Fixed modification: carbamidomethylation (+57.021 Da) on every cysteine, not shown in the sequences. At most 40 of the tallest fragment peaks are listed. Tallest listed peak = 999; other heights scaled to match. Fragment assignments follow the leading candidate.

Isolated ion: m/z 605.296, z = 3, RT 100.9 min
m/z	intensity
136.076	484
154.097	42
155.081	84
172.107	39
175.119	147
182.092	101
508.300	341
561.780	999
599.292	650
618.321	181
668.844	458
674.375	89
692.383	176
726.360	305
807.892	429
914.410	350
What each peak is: [(136.076, "immonium Y"), (172.107, "a2"), (175.119, "y1"), (182.092, "b2-H2O"), (561.780, "y9++"), (599.292, "p-H2O+++"), (618.321, "y10++"), (668.844, "y11++"), (726.360, "y12++"), (807.892, "y13++")]
Best hit: QAYDTLPYSESEVRR
Confidence: 90%
Lower-ranked matches: nothing close
Modifications: none | Calculated monoisotopic mass: 1812.8642 Da | Matched intensity: 78% | Protein: 3-isopropylmalate dehydrogenase (leuB, Q88LE5) | Residues: 157-171 | Neutral mass: 1812.866 Da

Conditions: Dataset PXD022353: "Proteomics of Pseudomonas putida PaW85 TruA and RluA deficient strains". organism=Pseudomonas putida KT2440. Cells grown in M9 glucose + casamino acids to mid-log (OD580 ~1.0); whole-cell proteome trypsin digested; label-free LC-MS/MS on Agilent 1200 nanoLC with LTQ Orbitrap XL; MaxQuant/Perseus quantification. Recorded for this sample: strain: PaW85 (KT2440 isogenic); material: whole cells; genotype: wild type; medium: M9 glucose + casamino acids; time: mid-log phase. For digestion, trypsin was used. The measurements were made on LTQ Orbitrap XL.